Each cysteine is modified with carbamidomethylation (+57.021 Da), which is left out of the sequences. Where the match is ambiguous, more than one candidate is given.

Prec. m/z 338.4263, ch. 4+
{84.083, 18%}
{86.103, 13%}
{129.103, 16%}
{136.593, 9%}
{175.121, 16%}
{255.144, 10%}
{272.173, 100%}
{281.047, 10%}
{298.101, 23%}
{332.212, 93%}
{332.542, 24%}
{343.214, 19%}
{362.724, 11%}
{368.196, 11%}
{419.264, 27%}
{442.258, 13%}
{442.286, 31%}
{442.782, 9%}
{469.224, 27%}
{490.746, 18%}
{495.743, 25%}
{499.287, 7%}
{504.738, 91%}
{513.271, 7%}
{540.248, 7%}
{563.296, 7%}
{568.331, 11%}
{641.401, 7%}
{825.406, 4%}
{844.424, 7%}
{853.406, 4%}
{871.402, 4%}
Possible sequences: {"HCESLRPGAAPR": "99%"}
Modified residues: only the fixed ones | Chemical formula: C55H91N21O17S | Calculated monoisotopic mass: 1349.6623 Da | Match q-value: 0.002 | Taxon: Homo sapiens | Precursor neutral mass: 1349.676 Da
Peaks accounted for: y2 at 272.173 | b9 2+ at 504.738 | y8 2+ at 419.264 | b8 2+ at 469.224 | b9-H2O 2+ at 495.743 | b2 at 298.101 | y3 at 343.214 | y1 at 175.121 | y7 2+ at 362.724 | y6 at 568.331 | y2-NH3 at 255.144 | y2 2+ at 136.593 | b10 2+ at 540.248

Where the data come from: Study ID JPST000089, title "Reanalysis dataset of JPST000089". Sample from Homo sapiens. Sample details: strain: TIG-120; material: dermal fibroblast cells. Digest: trypsin. MS used: TripleTOF 5600.